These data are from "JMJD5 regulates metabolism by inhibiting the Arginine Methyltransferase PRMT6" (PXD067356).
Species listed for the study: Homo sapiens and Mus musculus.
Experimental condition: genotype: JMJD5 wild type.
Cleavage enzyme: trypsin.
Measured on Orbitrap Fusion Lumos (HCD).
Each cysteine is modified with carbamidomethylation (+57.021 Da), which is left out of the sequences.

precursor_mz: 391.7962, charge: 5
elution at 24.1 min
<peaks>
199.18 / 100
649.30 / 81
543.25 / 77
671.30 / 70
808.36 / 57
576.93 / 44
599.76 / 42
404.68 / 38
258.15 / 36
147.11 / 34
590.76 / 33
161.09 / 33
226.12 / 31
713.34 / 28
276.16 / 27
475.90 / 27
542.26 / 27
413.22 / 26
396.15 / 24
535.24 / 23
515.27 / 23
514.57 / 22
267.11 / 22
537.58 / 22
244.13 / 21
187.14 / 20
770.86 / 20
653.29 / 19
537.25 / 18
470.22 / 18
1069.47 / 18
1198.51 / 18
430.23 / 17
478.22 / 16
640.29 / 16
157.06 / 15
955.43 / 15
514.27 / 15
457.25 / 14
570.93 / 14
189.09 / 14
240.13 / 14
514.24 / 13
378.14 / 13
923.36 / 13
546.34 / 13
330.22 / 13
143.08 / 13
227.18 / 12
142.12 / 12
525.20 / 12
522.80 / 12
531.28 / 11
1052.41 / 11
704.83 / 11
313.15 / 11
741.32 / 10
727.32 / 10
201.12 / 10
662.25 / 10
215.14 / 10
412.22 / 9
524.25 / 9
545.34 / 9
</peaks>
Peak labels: 147.11: y1, 276.16: y2, 413.22: y3, 542.26: y4, 671.30: y5, 808.36: y6, 404.68: y6²⁺, 955.43: y7, 478.22: y7²⁺, 1069.47: y8, 535.24: y8²⁺, 1198.51: y9, 599.76: y9²⁺, 649.30: y10²⁺, 713.34: y11²⁺, 475.90: y11³⁺, 770.86: y12²⁺, 514.24: y12³⁺, 543.25: y13³⁺, 576.93: y14³⁺, 227.18: b2, 258.15: y2-H2O, 524.25: y4-H2O, 653.29: y5-H2O, 590.76: y9-H2O²⁺, 640.29: y10-H2O²⁺, 704.83: y11-NH3²⁺, 199.18: a2, 161.09: internal TS-CO, 187.14: internal IT-CO, 189.09: internal TS, 215.14: internal IT, 244.13: internal DK, 267.11: internal HE, 378.14: internal HEE-H2O, 396.15: internal HEE, 430.23: internal SDKV, 525.20: internal EEHE, 514.57: y12³⁺ M+1
Call: LITSDKVENFHEEHEK (99%)
Modifications: none; Chemical formula: C85H131N23O30; Monoisotopic mass: 1953.9432 Da; Bonds covered: 14 of 15; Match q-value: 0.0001; Source protein: Wings apart-like protein homolog (WAPL, Q7Z5K2); Observed mass: 1953.945 Da; Stretches of unproven order: none